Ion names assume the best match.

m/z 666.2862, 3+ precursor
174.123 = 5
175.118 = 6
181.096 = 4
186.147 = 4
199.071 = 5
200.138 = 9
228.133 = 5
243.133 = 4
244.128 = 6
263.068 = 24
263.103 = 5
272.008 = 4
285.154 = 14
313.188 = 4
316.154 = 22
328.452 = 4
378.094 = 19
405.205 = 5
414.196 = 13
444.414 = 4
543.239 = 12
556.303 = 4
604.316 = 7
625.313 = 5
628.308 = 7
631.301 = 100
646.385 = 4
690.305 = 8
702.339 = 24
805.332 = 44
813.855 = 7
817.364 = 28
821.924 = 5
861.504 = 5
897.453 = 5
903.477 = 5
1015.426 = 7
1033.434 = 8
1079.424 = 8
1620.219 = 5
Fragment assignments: y1 at 175.118, y3 at 405.205, y5 at 631.301, y5^2 at 316.154, y6 at 702.339, y7 at 817.364, y9 at 1079.424, b2 at 285.154, b3 at 414.196, b4 at 543.239, b5 at 690.305, b6 at 805.332, b8 at 1033.434, b8-H2O at 1015.426, internal DM[+15.9949] at 263.068, internal FD at 263.103, internal DM[+15.9949]D at 378.094
Candidate: [+57.0215]-VQEEFDIDM[+15.9949]DAPETER (prob. 75%)

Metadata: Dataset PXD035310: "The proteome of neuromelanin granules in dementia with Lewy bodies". Sample from Homo sapiens. The enzyme used for digestion was trypsin. Fragment spectra were generated by HCD and measured on Orbitrap Fusion Lumos.